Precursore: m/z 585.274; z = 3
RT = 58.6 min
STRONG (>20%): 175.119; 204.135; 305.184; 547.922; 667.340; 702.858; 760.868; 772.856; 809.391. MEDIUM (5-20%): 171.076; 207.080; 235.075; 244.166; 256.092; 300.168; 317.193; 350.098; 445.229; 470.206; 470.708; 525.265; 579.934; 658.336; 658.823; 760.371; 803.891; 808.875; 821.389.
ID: M[Oxidation]SDAPLREPSEYGTGK, 0.90
Modifications: oxidation on M1
Share of listed intensity explained: 53%
Bond coverage: 7 of 15
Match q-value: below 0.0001
Protein's organism: Pseudomonas aeruginosa
Observed mass: 1752.800 Da
Matched peaks:
- 204.14: y2
- 305.18: y3
- 525.27: y5
- 667.34: y12²⁺
- 702.86: y13²⁺
- 760.37: y14²⁺
- 803.89: y15²⁺
- 235.08: b2
- 350.10: b3
- 658.34: y12-H2O²⁺
- 658.82: y12-NH3²⁺
- 171.08: b2-CH4SO
- 207.08: a2

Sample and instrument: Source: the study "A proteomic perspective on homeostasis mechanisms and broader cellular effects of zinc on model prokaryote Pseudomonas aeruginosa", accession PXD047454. The sample is from Pseudomonas aeruginosa PAO1. The sample: material: cells; medium: M9 minimal medium; time: 16 h (mid-log phase). The proteins were cleaved with trypsin. The peptides were measured on Q Exactive.